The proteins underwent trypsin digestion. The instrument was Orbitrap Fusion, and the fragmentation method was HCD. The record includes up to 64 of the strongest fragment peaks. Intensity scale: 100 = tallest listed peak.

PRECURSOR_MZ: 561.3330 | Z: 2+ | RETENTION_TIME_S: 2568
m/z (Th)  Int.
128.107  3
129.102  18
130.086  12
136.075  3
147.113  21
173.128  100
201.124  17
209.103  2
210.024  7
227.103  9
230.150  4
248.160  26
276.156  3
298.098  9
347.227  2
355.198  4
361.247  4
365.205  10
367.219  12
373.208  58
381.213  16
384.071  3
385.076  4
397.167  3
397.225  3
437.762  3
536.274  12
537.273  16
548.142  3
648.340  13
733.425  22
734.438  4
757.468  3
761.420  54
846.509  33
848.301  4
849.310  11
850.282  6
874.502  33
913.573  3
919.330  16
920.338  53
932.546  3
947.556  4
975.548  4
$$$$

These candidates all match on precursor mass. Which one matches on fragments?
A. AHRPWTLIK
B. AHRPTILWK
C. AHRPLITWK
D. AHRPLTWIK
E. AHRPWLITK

Answer: E

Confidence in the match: 0.99
Annotated peaks:
147.11,y1+
248.16,y2+
361.25,y3+
757.47,y6+
913.57,y7+
209.10,b2+
365.21,b3+
648.34,b5+
761.42,b6+
381.21,b6++
874.50,b7+
437.76,b7++
975.55,b8+
129.10,y1-H2O+
130.09,y1-NH3+
230.15,y2-H2O+
733.43,a6+
846.51,a7+
947.56,a8+
397.23,int. PWL